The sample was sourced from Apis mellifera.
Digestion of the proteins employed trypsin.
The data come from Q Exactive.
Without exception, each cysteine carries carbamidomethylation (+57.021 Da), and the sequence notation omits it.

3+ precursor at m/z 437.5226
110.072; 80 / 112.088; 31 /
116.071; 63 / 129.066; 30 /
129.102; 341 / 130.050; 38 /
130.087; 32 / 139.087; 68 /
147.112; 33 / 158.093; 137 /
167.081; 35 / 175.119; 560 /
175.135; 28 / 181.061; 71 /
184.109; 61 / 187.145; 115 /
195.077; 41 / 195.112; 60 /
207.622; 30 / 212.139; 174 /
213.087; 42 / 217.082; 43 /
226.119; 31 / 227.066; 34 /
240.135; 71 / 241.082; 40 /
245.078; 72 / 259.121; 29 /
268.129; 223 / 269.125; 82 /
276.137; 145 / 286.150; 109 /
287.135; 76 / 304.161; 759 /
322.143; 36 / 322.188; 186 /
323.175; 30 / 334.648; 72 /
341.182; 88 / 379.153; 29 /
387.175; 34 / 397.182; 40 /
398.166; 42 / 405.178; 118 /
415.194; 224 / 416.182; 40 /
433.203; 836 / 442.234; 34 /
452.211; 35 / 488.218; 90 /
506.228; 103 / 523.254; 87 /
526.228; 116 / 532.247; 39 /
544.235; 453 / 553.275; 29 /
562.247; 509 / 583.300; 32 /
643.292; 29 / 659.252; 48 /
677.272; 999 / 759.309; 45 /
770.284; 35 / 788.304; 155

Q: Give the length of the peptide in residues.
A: It has 10 residues.

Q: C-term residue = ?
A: It is arginine (R).

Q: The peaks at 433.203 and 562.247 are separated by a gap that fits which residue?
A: Difference 129.044, in line with glutamate (E) (residue mass 129.043).

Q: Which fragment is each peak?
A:
175.119  y1
304.161  y2
433.203  y3
562.247  y4
677.272  y5
276.137  b2
405.178  b3
506.228  b4
158.093  y1-NH3
286.150  y2-H2O
287.135  y2-NH3
415.194  y3-H2O
544.235  y4-H2O
788.304  y6-NH3
212.139  b2-CH4SO
341.182  b3-CH4SO
488.218  b4-H2O
217.082  int DE-CO
227.066  int DE-H2O
245.078  int DE
112.088  immonium R-NH3

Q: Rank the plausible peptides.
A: M(ox)KETQDEEER 0.99